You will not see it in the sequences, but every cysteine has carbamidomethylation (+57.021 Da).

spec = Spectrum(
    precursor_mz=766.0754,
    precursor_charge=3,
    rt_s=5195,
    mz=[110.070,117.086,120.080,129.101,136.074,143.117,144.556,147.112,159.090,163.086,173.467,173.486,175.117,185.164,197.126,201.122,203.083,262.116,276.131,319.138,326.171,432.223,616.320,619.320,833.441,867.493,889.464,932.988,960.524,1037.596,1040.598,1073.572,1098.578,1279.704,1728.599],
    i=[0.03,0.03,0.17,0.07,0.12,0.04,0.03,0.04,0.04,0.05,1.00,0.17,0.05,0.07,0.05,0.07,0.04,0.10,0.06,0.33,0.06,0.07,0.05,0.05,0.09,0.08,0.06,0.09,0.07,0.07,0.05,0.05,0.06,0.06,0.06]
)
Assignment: [+43.0058]-FAGIAQSDLAGNAAVAAHGATVLK
Probability correct: 40%
Could also be: anything else (confidence 60%)
Neutral mass: 2295.204 Da
Fragment assignments:
y1 147.112
y9 867.493
y11 1037.596
y14 1279.704
y18 2+ 833.441
y20 2+ 932.988
b2 262.116
b3 319.138
b4 432.223
y1-H2O 129.101
a1 163.086
Imm-H 110.070
Imm-F 120.080

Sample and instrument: This one is from Labeo rohita. Sample details: material: intestine tissue; treatment: vehicle (PBS injection); time: 48 hours post infection. Digestion: trypsin. MS2 spectra: HCD, acquired on Orbitrap Fusion.